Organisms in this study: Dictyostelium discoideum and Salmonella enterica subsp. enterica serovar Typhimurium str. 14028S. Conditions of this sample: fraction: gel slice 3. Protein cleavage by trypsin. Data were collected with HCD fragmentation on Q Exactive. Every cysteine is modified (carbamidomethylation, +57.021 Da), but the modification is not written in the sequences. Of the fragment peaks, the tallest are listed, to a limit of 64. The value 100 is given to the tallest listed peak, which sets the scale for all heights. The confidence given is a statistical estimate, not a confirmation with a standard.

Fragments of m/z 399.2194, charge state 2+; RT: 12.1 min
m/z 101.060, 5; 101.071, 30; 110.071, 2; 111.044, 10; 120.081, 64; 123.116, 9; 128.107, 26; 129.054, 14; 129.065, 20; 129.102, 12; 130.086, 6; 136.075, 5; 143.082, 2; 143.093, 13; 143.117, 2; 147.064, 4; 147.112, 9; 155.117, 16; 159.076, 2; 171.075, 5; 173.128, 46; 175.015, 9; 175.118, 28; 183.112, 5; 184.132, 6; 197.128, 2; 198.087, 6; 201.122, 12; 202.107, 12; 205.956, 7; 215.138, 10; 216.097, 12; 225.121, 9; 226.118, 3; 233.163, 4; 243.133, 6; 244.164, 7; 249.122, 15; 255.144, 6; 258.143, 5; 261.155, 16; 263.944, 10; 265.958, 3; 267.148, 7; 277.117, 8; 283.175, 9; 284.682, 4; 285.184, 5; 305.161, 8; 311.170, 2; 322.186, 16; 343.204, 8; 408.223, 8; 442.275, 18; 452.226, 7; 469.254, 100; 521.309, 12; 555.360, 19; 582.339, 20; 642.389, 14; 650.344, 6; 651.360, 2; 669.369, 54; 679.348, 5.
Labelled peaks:
175.12  y1 +R
322.19  y2 +F
469.25  y3 +F
582.34  y4 +I
669.37  y5 +S
129.07  b2 +GA
216.10  b3 +S
305.16  y2-NH3
452.23  y3-NH3
651.36  y5-H2O
198.09  b3-H2O
311.17  b4-H2O
101.07  a2
159.08  internal AS
173.13  internal SI-CO
183.11  internal SI-H2O
201.12  internal SI
408.22  internal IFF
120.08  Imm-F
Putative peptide: GASIFFR
Estimated confidence: confident
Next best: n/a
Molecular formula: C38H56N10O9; Theoretical neutral mass: 796.4232 Da; Share of listed intensity explained: 53%; Cleavages seen: 5 of 6; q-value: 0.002; From protein: Leucine-rich repeat-containing protein (DDB_G0293920, Q54B43); Protein positions: 312-318; Taxon: Dictyostelium discoideum; Order not fixed by the main ion series: G1-A2